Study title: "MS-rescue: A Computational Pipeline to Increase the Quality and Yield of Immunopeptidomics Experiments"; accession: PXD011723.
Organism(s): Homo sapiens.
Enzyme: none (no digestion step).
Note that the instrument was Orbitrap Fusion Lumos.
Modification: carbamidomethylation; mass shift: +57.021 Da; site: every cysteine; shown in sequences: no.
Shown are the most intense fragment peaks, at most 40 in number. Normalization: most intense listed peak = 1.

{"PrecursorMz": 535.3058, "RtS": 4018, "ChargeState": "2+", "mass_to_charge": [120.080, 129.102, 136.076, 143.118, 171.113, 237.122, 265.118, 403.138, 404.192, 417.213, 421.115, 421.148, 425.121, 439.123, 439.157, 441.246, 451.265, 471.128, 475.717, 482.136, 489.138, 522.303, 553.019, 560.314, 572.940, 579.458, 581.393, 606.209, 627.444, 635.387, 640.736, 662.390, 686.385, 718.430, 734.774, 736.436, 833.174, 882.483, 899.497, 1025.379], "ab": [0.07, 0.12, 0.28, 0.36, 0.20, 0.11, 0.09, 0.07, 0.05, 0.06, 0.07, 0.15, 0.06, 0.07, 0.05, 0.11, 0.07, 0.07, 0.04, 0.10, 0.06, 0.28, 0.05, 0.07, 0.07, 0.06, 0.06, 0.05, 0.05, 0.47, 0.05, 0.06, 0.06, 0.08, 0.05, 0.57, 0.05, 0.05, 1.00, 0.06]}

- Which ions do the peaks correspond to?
  451.265 -> y3, 522.303 -> y4, 635.387 -> y5, 736.436 -> y6, 899.497 -> y7, 171.113 -> b2, 718.430 -> y6-H2O, 441.246 -> y7-H2O++, 417.213 -> b4-H2O, 143.118 -> a2, 237.122 -> int. YT-CO, 265.118 -> int. YT, 136.076 -> imm Y

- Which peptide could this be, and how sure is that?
  1. AVYTIALRY (99%)

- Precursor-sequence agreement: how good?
  Calculation gives m/z 535.3057, hence an error of +0.2 ppm.